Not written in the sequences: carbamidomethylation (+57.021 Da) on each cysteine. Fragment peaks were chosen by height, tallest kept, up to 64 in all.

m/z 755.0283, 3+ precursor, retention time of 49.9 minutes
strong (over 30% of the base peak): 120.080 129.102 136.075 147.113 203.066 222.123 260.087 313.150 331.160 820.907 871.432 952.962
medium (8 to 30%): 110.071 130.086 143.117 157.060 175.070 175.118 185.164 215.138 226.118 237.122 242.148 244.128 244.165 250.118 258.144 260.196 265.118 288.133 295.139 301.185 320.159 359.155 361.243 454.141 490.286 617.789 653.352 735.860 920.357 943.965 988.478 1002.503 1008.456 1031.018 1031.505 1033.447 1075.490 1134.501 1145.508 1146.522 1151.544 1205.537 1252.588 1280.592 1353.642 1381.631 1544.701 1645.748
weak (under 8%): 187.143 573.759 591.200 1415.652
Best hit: SDGVYTGLSTRN(deam)QETYETLK
How sure: 65%
Also possible: SDGVYTGLSTRNQ(deam)ETYETLK, probability 35%
Protein match: High affinity immunoglobulin epsilon receptor subunit gamma (FCER1G, P30273) | Residues: 61-80 | Species: Homo sapiens
What each peak is for the first candidate: [(260.09, "b3"), (952.96, "y16 2+"), (871.43, "y15 2+"), (129.10, "y1-H2O"), (136.08, "imm. Y"), (147.11, "y1"), (203.07, "b2"), (331.16, "a4"), (820.91, "y14 2+"), (260.20, "y2"), (130.09, "y1-NH3"), (265.12, "internal-YT"), (361.24, "y3"), (943.97, "y16-H2O 2+"), (175.07, "a2"), (359.16, "b4"), (490.29, "y4"), (237.12, "internal-YT-CO"), (1252.59, "b12"), (653.35, "y5"), (320.16, "internal-GVY"), (258.14, "internal-GLS"), (735.86, "y12 2+"), (1002.50, "y17 2+"), (617.79, "b12-H2O 2+"), (215.14, "internal-TL"), (187.14, "internal-TL-CO")]

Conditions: The specimen is from Homo sapiens. The sample: clinical group: histologically normal; time: adult; material: platelets; extract: SDS-PAGE gel protein fractionation; method: gel fractionation, LTQ Orbitrap Elite; fraction: 21. Proteolytic enzyme: trypsin. The data were collected using HCD fragmentation.